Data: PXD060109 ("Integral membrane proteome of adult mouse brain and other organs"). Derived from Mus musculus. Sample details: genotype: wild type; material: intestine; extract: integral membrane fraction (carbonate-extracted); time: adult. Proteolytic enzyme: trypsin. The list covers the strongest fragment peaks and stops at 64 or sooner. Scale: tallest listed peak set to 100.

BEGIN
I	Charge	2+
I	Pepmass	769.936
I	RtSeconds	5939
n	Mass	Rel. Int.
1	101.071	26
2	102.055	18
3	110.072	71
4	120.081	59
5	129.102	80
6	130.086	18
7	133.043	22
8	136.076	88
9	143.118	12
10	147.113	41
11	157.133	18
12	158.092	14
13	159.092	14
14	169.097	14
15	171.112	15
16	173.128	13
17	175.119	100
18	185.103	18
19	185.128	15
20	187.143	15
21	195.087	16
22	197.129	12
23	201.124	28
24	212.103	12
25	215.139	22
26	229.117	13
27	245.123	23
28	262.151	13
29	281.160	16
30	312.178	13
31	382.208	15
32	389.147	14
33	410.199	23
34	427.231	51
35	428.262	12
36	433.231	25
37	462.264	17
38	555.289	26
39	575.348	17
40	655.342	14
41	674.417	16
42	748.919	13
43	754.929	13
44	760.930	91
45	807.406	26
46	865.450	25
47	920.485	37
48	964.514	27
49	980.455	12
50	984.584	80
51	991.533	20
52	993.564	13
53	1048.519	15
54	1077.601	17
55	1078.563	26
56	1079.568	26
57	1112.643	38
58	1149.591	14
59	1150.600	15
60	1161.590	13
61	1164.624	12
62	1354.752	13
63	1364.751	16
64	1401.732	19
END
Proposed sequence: [Formyl]-RLEQPNVVISLSR
Confidence in the match: good
Calculated monoisotopic mass: 1537.8576 Da; Bond coverage: 9 of 12; Neutral mass: 1537.857 Da
Assigned peaks: y1 (175.119) | y2 (262.151) | y4 (462.264) | y5 (575.348) | y6 (674.417) | y9 (984.584) | y10 (1112.643) | y12 (1354.752) | b1 (185.103) | b3 (427.231) | b4 (555.289) | b7 (865.450) | b7 2+ (433.231) | b8 (964.514) | b9 (1077.601) | b10 (1164.624) | b12 (1364.751) | y1-NH3 (158.092) | y2-NH3 (245.123) | b2-NH3 (281.160) | b3-NH3 (410.199) | precursor-H2O 2+ (760.930) | int IS-CO (173.128) | int IS (201.124) | int PN (212.103) | Imm-Q (101.071) | Imm-E (102.055)